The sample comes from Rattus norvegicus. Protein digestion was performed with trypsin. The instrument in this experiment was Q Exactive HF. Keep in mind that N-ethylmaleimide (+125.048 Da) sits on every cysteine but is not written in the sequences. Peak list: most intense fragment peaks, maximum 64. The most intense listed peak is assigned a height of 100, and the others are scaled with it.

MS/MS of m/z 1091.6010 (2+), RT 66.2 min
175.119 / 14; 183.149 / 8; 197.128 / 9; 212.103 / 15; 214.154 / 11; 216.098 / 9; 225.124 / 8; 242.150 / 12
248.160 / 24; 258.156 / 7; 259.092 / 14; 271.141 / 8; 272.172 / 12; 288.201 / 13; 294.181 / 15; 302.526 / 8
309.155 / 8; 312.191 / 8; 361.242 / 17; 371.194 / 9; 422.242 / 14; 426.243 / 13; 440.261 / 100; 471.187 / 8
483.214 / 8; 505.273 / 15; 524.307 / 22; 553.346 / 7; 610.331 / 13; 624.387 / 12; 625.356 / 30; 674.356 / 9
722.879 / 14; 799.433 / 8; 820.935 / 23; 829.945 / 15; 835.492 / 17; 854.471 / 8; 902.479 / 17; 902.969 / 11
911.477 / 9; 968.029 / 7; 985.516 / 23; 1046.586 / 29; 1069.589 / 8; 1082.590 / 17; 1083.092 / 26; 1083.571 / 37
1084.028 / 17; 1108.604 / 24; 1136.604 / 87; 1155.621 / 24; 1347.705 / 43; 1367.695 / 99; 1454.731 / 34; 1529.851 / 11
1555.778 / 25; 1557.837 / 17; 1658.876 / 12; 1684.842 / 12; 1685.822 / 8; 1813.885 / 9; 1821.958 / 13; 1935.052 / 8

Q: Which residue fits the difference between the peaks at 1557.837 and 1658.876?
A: A gap of 101.039 fits threonine (T), residue mass 101.048.

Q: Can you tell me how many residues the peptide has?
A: 20 residues in total.

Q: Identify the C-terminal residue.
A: K = lysine.

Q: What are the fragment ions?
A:
248.160  y2 +TK
361.242  y3 +L
524.307  y4 +Y
625.356  y5 +T
835.492  y7 +PI
1046.586  y9 +PN
258.156  b2 +RT
426.243  b4 +PA
610.331  b6 +PS
1136.604  b11
1347.705  b13 +PN
674.356  b13²⁺
722.879  b14²⁺ +P
1557.837  b15 +I
1658.876  b16 +T
829.945  b16²⁺
1821.958  b17 +Y
911.477  b17²⁺
968.029  b18²⁺ +L
820.935  b16-H2O²⁺
902.479  b17-H2O²⁺
902.969  b17-NH3²⁺
1108.604  a11
1529.851  a15
1082.590  precursor-H2O²⁺
1083.092  precursor-NH3²⁺
212.103  internal PN
294.181  internal PIT-H2O
309.155  internal PNP
312.191  internal PIT
422.242  internal IPNP

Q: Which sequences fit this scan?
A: RTPAPSPQTSIPNPITYLTK (high, 99%)
Likely also present: QLEEETSPDGIMTEALPPAR (2+, m/z 1092.53): y1 175.119, b2 242.150, b3 371.194, y4 440.261, y5 553.346, y8 854.471, y9 985.516, y11 1155.621, y13 1367.695, y14 1454.731, y15 1555.778